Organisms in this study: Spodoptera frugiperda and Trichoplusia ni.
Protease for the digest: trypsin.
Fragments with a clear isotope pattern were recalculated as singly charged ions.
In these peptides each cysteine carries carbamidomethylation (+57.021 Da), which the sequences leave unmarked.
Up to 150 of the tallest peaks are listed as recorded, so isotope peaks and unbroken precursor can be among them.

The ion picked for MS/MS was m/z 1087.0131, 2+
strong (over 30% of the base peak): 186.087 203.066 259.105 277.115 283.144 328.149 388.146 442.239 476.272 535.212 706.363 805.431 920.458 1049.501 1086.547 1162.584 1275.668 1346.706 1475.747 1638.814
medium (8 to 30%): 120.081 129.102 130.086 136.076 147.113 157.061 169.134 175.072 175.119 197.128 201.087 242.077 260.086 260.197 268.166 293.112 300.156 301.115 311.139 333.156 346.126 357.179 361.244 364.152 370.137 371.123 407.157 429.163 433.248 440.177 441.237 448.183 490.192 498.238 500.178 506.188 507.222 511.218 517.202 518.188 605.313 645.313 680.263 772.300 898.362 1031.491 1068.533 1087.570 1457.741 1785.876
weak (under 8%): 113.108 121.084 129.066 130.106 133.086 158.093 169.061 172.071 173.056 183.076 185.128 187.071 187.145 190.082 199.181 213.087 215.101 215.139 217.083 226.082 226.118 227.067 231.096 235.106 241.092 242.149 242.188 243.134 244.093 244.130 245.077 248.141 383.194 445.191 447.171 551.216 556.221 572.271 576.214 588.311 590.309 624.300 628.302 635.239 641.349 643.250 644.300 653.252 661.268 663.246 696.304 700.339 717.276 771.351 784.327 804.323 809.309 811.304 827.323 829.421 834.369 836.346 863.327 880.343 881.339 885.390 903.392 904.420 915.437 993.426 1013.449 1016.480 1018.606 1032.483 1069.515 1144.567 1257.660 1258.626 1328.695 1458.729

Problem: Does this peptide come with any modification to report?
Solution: No reportable modification.

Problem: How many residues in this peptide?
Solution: Length: 19 residues.

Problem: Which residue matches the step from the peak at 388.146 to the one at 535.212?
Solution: The distance between the peaks is 147.066, which fits the residue mass of phenylalanine (F), 147.068.

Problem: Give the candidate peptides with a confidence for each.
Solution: SDGQFYEALIEDVTEDTLK 0.99

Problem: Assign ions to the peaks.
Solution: imm(F) = 120.081 | imm(F) M+1 = 121.084 | y1-H2O = 129.102 | y1-NH3 = 130.086 | y1-H2O M+1 = 130.106 | imm(Y) = 136.076 | y1 = 147.113 | internal-GQ-CO = 158.093 | internal-DG = 173.056 | a2 = 175.072 | internal-EA-H2O = 183.076 | internal-AL = 185.128 | internal-GQ = 186.087 | internal-TL-CO = 187.145 | internal-TL-H2O = 197.128 | internal-EA = 201.087 | b2 = 203.066 | internal-TE-H2O = 213.087 | internal-DV = 215.101 | internal-TL = 215.139 | internal-DT = 217.083 | internal-ED-H2O = 227.067 | internal-TE = 231.096 | b3-H2O = 242.077 | y2-H2O = 242.188 | internal-IE = 243.134 | internal-ED = 245.077 | b3 = 260.086 | y2 = 260.197 | internal-FY-CO = 283.144 | internal-YE = 293.112 | internal-DGQ = 301.115 | internal-FY = 311.139 | internal-GQF = 333.156 | internal-TED = 346.126 | y3 = 361.244 | internal-YEA = 364.152 | b4-H2O = 370.137 | b4-NH3 = 371.123 | b4 = 388.146 | internal-EDVT = 445.191 | internal-TEDT = 447.171 | internal-DGQF = 448.183 | y4 = 476.272 | a5 = 507.222 | internal-FYEA = 511.218 | b5-H2O = 517.202 | b5-NH3 = 518.188 | b5 = 535.212 | y5 = 605.313 | b6-H2O = 680.263 | y6 = 706.363 | y7 = 805.431 | b7-H2O = 809.309 | b7 = 827.323 | b8-H2O = 880.343 | b8-NH3 = 881.339 | b8 = 898.362 | y8 = 920.458 | b9-H2O = 993.426 | y9-H2O = 1031.491 | y9 = 1049.501 | y10-H2O = 1144.567 | y10 = 1162.584 | y11-H2O = 1257.660 | y11 = 1275.668 | y12-H2O = 1328.695 | y12 = 1346.706 | y13-H2O = 1457.741 | y13 = 1475.747 | y14 = 1638.814 | y15 = 1785.876

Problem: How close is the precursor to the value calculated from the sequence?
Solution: The theoretical m/z is 1087.0128, which gives an error of +0.3 ppm.

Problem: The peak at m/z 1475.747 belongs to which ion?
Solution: m/z 1475.747 is y13: the last 13 residues (EALIEDVTEDTLK), charge 1+.

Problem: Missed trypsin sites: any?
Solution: None were missed.

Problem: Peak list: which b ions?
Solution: b2, b3, b4, b5, b7 and b8.